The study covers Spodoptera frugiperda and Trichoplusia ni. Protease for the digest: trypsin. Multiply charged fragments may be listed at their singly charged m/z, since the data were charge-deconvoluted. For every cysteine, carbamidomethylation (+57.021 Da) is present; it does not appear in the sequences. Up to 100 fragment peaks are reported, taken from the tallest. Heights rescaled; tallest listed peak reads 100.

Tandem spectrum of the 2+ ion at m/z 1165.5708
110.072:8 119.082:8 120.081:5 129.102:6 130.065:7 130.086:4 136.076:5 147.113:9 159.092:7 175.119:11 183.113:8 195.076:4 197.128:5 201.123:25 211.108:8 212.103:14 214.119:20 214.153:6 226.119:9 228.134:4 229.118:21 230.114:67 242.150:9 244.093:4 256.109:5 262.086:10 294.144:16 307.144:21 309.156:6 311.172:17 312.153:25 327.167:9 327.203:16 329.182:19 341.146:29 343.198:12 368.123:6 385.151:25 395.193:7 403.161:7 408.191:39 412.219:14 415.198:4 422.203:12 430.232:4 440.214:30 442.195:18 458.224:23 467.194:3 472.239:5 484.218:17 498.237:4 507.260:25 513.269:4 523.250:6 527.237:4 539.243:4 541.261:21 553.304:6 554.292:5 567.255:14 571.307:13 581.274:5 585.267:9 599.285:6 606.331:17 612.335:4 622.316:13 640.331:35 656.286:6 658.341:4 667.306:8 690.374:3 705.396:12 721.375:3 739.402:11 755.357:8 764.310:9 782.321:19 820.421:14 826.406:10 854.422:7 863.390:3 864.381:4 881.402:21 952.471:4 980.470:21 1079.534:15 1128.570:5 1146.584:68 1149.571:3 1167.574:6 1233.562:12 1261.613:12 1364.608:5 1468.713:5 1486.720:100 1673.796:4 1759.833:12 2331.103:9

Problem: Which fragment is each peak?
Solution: 147.113 y1 | 307.144 y2 | 408.191 y3 | 507.260 y4 | 606.331 y5 | 705.396 y6 | 820.421 y7 | 1146.584 y10 | 1261.613 y11 | 1486.720 y13 | 1759.833 y15 | 229.118 b2 | 458.224 b4 | 571.307 b5 | 658.341 b6 | 129.102 y1-H2O | 130.086 y1-NH3 | 1128.570 y10-H2O | 1468.713 y13-H2O | 211.108 b2-H2O | 312.153 b3-H2O | 440.214 b4-H2O | 640.331 b6-H2O | 826.406 b7-H2O | 201.123 a2 | 430.232 a4 | 212.103 internal TQ-H2O | 214.153 internal QI-CO | 226.119 internal PQ | 230.114 internal TQ | 242.150 internal QI | 244.093 internal QD | 262.086 internal TC | 309.156 internal PTQ-H2O | 311.172 internal VTQ-H2O | 327.167 internal PTQ | 329.182 internal VTQ | 341.146 internal PQD | 343.198 internal TQI | 442.195 internal QDPT | 539.243 internal PQDPT | 541.261 internal PTQDV | 667.306 internal PQDPTQ | 159.092 W immonium

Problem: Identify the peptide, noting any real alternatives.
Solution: EVTQISWPQDPTQDVVVTCK
Est. probability: 99%

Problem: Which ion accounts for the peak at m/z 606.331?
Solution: m/z 606.331 is y5: the last 5 residues (VVTCK), charge 1+.

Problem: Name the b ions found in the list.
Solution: b2, b4, b5 and b6.

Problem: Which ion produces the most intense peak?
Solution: The peak at m/z 1486.720 is assigned to y13, which represents the last 13 residues (PQDPTQDVVVTCK), charge 1+.